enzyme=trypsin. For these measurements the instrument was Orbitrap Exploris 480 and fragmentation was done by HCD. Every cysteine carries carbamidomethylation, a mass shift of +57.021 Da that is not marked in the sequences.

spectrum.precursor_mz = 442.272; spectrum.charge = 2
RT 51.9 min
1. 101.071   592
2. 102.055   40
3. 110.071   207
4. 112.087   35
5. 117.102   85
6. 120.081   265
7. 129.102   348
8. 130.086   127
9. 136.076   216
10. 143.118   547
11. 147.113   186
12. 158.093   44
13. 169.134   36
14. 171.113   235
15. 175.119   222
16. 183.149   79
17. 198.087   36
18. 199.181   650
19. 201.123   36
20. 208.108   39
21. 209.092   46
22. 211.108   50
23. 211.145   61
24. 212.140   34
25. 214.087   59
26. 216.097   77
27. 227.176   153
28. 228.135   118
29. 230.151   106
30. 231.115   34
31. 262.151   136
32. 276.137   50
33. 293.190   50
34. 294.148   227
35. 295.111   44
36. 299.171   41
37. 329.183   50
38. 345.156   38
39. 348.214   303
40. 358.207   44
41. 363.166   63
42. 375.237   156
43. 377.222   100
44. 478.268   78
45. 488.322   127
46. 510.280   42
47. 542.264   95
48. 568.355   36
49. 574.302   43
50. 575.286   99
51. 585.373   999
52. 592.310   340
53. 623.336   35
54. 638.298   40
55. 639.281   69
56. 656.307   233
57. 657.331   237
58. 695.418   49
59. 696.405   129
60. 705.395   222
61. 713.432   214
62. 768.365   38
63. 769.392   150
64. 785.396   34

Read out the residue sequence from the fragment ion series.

Precursor record: m/z 442.272 | charge 2+ | neutral mass 882.529 Da.

y ions read from the C-terminal end; the starting point is water plus a proton (19.018):
y1 175.119: +156.101 = R
y2 262.151: +87.032 = S
y3 375.237: +113.086 = L/I
y4 488.322: +113.085 = L/I
y5 585.373: +97.051 = P
y6 713.432: +128.059 = Q
The whole peptide (MH+) lies 170.10 above the last y ion, matching perhaps A + V, or G + L/I (order unknown)

b series, read from the N-terminus, beginning at a proton (1.007):
b2 171.113: +170.106 = perhaps A + V, or G + L/I (order unknown)
b3 299.171: +128.058 = Q

The steps fix [170.106]QPLLSR, where a mass stands for residues that they leave open. L is written for L/I.

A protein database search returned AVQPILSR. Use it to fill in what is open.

- AV: calculated 170.106, observed 170.106
The whole peptide comes to 882.529 Da, against 882.529 measured.

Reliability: firm
Peaks accounted for: 101.07: imm(Q); 112.09: imm(R-NH3); 143.12: a2; 158.09: y1-NH3; 171.11: b2; 175.12: y1; 262.15: y2; 293.19: y5 2+; 299.17: b3; 348.21: y6-H2O 2+; 358.21: y3-NH3; 375.24: y3; 488.32: y4; 585.37: y5; 695.42: y6-H2O; 696.41: y6-NH3; 713.43: y6